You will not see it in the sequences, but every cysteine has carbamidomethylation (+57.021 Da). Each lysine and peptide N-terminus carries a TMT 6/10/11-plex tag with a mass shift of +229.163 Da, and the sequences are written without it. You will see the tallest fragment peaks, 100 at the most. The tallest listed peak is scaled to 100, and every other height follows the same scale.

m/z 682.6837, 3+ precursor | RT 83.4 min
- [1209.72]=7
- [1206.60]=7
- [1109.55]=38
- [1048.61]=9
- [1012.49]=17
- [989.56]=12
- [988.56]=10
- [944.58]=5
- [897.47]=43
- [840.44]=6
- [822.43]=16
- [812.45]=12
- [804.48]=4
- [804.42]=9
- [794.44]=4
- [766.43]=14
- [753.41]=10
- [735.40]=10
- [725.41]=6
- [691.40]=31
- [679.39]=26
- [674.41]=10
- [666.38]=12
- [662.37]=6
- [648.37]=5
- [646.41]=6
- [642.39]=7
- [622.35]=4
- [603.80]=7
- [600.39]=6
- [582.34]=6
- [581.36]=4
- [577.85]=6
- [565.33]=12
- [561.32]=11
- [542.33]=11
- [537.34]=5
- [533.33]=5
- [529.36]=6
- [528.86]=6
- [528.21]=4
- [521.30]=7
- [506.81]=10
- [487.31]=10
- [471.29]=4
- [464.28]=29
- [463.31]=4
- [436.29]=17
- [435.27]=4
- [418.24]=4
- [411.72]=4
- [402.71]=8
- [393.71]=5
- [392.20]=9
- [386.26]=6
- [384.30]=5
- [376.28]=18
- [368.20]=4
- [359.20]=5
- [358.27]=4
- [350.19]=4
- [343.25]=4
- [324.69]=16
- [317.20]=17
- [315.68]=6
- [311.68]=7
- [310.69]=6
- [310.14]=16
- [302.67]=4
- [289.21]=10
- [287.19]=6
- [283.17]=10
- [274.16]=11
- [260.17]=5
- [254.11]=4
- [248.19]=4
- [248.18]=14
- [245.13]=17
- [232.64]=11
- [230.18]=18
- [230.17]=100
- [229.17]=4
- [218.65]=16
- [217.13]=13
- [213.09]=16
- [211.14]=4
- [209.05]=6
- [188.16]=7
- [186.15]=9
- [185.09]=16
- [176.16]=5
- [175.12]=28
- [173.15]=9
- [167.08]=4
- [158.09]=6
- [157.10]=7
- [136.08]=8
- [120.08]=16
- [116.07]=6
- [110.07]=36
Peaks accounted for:
ion	m/z
y1	175.12
y3	435.27
y4	582.34
y5	679.39
y6	766.43
y7	897.47
y8	1012.49
y9	1109.55
y10	1206.60
y10 2+	603.80
b2	464.28
b2 2+	232.64
b3	565.33
b3 2+	283.17
b4	666.38
b5	753.41
b6	840.44
y1-NH3	158.09
y3-NH3	418.24
y5-NH3	662.37
b3-H2O 2+	274.16
b4-H2O	648.37
b4-H2O 2+	324.69
b5-H2O	735.40
b5-H2O 2+	368.20
b6-H2O	822.43
b6-H2O 2+	411.72
a2	436.29
a3	537.34
a5	725.41
a6	812.45
int PPD	310.14
int PFF	392.20
int PPDMS	528.21
imm. H	110.07
imm. F	120.08
intact tag	230.17
First choice: PHTTSSPPDMSPFFLR (prob. 99%)
Mods: only the fixed ones | Molecular formula: C90[13C]4H141N22[15N]O26S | Bonds covered: 13 of 15 | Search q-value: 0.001 | Species: Homo sapiens | Residues the ladder does not order: P1-H2, F14-L15

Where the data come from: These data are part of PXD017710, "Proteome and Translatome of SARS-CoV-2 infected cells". In terms of species, the sample is from Homo sapiens. The protease used was trypsin. Tandem mass spectra were obtained on Q Exactive HF by means of HCD fragmentation.